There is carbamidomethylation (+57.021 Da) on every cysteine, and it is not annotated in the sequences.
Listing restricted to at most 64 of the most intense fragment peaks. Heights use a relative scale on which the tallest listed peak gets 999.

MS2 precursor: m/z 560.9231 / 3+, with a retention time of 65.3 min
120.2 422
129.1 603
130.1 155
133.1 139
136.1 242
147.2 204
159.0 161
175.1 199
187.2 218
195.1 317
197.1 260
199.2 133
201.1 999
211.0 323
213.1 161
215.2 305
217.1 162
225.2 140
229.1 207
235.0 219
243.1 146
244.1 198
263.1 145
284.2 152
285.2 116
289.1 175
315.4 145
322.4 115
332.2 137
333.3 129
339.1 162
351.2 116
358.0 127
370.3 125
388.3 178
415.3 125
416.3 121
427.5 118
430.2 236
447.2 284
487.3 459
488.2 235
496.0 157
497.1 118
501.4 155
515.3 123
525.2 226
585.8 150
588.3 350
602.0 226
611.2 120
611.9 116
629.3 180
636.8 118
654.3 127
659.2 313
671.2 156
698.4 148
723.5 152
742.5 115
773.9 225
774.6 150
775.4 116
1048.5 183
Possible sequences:
- EGDMLTLFDGDGPSAR (99%)
Calculated monoisotopic mass: 1679.7461 Da; Intensity explained: 17%; Cleavages seen: 5 of 15; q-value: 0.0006; Protein match: Seizure 6-like protein 2 (SEZ6L2, Q6UXD5); Protein positions: 576-591; Organism: Homo sapiens; Neutral mass: 1679.747 Da
Fragment matches:
mz,ion
175.1,y1
430.2,y4
487.3,y5
244.1,y5^2
659.2,y7
187.2,b2
159.0,a2
120.2,imm F

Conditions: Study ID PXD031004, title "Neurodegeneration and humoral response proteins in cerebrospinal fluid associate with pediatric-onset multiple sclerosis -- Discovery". The sample was prepared from Homo sapiens. Experimental condition: material: cerebrospinal fluid; time: first demyelinating attack. The protease here was trypsin. Mass spectrometer: Orbitrap Fusion. Low-resolution MS/MS; allow 0.5 m/z on fragment masses.